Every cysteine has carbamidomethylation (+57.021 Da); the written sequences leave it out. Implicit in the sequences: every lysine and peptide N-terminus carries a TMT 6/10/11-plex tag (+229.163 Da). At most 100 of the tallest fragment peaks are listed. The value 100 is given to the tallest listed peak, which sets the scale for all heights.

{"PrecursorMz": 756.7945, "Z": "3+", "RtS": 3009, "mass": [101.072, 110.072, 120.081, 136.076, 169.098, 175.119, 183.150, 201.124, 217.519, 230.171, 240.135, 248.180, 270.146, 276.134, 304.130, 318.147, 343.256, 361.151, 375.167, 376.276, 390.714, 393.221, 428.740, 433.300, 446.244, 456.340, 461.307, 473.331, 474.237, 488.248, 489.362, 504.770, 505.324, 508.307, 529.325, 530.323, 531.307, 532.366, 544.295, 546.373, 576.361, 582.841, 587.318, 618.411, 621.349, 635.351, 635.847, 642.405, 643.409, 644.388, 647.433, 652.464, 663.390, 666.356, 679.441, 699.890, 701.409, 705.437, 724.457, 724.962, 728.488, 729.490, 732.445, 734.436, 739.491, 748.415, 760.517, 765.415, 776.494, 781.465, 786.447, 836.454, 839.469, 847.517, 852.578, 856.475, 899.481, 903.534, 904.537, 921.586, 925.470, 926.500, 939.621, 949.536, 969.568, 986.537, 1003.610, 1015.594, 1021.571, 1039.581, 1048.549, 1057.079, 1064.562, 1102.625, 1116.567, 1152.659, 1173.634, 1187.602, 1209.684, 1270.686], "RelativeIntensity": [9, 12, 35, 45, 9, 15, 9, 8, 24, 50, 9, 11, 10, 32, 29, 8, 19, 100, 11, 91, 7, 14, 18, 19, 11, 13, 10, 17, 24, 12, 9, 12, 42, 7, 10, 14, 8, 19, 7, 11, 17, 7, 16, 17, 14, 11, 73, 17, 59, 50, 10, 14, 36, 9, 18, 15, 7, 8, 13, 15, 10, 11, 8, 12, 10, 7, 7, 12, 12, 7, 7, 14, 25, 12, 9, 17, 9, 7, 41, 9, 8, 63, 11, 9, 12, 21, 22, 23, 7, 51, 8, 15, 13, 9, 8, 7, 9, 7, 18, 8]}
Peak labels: y1 376.276, y2 505.324, y3 576.361, y4 663.390, y6 847.517, y8 1015.594, y8++ 508.307, y9 1102.625, b1 343.256, b2 456.340, b4 652.464, b5 739.491, b6 852.578, b7 939.621, y12-H2O++ 699.890, b7-H2O 921.586, imm(Q) 101.072, cleaved tag 230.171
Rank 1: LLPVSLSVQSPAALSAEK
Estimated probability: 99%
Modified residues: only the fixed ones; Monoisotopic mass: 2267.3506 Da; Precursor mass error: +4.9 ppm; Bond coverage: 13 of 17; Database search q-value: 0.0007; Taxon: Rattus norvegicus; Measured neutral mass: 2267.362 Da; Residues whose order the peaks leave open: P3-V4, V8-Q9, P11-A12, A13-L14

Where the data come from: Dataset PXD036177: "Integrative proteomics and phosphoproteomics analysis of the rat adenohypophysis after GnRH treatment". Source organism: Rattus norvegicus. Experimental condition: material: adenohypophysis; multiplexed conditions: negative control and GnRH (gonadorelin) treated. The proteins had been digested by trypsin. The peptide ions were fragmented by HCD; the mass spectrometer was Q Exactive HF.